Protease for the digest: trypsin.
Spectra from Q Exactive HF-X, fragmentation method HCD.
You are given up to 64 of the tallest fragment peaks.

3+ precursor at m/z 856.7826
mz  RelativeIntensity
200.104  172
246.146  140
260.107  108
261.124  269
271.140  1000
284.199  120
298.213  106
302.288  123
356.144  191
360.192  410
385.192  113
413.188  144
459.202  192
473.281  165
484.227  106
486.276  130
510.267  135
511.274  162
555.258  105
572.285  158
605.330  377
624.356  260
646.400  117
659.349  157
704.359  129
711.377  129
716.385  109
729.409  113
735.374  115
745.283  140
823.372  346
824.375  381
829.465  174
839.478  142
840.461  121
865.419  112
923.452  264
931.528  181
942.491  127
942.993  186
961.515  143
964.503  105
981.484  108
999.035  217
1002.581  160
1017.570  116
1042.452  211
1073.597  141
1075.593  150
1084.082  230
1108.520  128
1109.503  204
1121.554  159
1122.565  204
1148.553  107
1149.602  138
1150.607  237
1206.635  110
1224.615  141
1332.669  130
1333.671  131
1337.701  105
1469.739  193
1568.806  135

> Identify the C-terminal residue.
Asparagine, written N.

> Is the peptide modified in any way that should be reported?
No modifications to list.

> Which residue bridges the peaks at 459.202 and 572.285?
The step is 113.083; leucine or isoleucine (L/I) has residue mass 113.084 and matches it.

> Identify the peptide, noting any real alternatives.
#1 AAQMGILALMVHEELNNKPYVIN: firm

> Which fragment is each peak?
b3 at 271.140; internal PYV at 360.192; y5 at 605.330; y19^2 at 1084.082; y17^2 at 999.035; y12 at 1469.739; b5 at 459.202; y16^2 M+1 at 942.993; b6 at 572.285; y8 at 961.515; y2 at 246.146; y20^2 at 1149.602; y13 at 1568.806; y11 M+1 at 1333.671; y11 at 1332.669; y16^2 at 942.491; internal GIL at 284.199; y12^2 at 735.374; internal ILA at 298.213; b6-NH3 at 555.258

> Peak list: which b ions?
b3, b5 and b6.

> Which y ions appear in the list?
y2, y5, y8, y11, y12, y13, y16, y17, y19 and y20.

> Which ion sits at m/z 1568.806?
For m/z 1568.806, the assignment is y13: the last 13 residues (VHEELNNKPYVIN), charge 1+.

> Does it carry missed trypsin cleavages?
There are none.